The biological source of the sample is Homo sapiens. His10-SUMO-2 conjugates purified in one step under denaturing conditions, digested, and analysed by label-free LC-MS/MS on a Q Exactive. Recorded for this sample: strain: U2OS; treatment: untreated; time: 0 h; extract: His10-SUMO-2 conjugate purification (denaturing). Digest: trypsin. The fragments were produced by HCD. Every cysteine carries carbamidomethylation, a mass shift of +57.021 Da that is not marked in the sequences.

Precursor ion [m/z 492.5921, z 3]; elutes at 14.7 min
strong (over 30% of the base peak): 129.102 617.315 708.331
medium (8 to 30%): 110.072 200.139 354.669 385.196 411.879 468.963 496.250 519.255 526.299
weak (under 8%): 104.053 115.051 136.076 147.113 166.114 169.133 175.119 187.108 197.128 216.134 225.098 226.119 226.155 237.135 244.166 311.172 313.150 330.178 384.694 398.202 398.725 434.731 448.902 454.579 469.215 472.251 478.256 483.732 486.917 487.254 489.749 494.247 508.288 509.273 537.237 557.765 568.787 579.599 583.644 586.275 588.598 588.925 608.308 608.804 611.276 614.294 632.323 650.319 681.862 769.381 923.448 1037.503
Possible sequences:
1) [+43.0058]-AKPVNSKPDSAYR 98%
Formula: C63H102N20O21; Error: +1.1 ppm; Matched intensity: 47%; Protein: Fatty acid CoA ligase Acsl3 (ACSL3, O95573); Measured neutral mass: 1474.754 Da; Residues the ladder does not order: N5-K7, S10-Y12
Assignments:
175.119  y1 +R
496.250  y4 +SAY
611.276  y5 +D
708.331  y6 +P
354.669  y6(2+)
1037.503  y9 +NSK
519.255  y9(2+)
568.787  y10(2+) +V
617.315  y11(2+) +P
411.879  y11(3+)
454.579  y12(3+) +K
115.051  b1 +[+43.0058]-A
608.308  y11-H2O(2+)
608.804  y11-NH3(2+)
226.119  b2-NH3
486.917  precursor-NH3(3+)
311.172  internal-PVN
330.178  internal-NSK
398.202  internal-PVNS
526.299  internal-PVNSK
136.076  Imm-Y
487.254  precursor-NH3(3+) 13C